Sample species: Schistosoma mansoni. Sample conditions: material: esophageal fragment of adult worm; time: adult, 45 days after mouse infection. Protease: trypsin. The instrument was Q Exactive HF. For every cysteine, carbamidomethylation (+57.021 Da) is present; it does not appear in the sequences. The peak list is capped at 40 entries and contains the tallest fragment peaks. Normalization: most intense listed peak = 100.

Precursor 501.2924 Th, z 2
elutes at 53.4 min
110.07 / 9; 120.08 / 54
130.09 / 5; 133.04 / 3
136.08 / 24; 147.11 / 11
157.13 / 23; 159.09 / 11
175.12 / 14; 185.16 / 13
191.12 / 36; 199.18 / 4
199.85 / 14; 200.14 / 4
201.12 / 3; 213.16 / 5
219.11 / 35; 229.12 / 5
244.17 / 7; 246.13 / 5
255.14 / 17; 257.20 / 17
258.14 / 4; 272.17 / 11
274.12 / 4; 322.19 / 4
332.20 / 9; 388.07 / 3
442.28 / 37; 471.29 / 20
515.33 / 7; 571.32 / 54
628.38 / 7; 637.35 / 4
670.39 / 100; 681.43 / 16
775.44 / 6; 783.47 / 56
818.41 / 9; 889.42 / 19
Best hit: AFIVEGLPR
Posterior probability: 0.99
Alternatives: -
PTMs: none | Molecular formula: C47H76N12O12 | Cleavages seen: 6 of 8 | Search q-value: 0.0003 | Measured neutral mass: 1000.570 Da | Order not shown by the fragments: A1-F2, G6-L7
Marked peaks: 175.12 (y1); 272.17 (y2); 442.28 (y4); 571.32 (y5); 670.39 (y6); 783.47 (y7); 219.11 (b2); 332.20 (b3); 255.14 (y2-NH3); 191.12 (a2); 185.16 (int(IV-CO)); 201.12 (int(VE-CO)); 213.16 (int(IV)); 229.12 (int(VE)); 120.08 (immonium F)